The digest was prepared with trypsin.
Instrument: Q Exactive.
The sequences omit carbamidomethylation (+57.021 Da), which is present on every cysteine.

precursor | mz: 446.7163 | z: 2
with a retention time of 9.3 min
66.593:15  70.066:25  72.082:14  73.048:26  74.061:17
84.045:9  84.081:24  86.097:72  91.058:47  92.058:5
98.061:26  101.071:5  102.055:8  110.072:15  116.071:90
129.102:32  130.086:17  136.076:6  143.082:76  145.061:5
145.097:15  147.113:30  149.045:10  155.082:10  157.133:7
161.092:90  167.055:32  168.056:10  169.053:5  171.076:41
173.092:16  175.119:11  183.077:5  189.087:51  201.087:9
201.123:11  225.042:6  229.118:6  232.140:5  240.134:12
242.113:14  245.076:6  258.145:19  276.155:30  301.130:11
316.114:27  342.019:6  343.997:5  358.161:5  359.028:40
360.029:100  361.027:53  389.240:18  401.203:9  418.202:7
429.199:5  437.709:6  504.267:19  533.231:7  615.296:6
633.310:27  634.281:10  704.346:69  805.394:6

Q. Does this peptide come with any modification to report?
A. No.

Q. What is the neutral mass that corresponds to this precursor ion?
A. Taking the proton mass 1.00728 off the m/z and then multiplying by 2 gives 891.418 Da.

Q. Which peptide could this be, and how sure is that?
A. STAEDIEK
Confidence: secure
Could also be: none close

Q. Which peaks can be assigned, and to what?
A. 74.06 -> imm. T | 84.05 -> imm. E-H2O | 84.08 -> imm. K-NH3 | 86.10 -> imm. L/I | 102.06 -> imm. E | 129.10 -> y1-H2O | 130.09 -> y1-NH3 | 147.11 -> y1 | 161.09 -> a2 | 171.08 -> b2-H2O | 189.09 -> b2 | 242.11 -> b3-H2O | 258.15 -> y2-H2O | 276.16 -> y2 | 316.11 -> int(AED) | 358.16 -> int(EDI) | 389.24 -> y3 | 429.20 -> int(AEDI) | 437.71 -> parent-H2O++ | 504.27 -> y4 | 615.30 -> y5-H2O | 633.31 -> y5 | 704.35 -> y6 | 805.39 -> y7

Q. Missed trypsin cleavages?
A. No, none.

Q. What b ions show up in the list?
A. b2.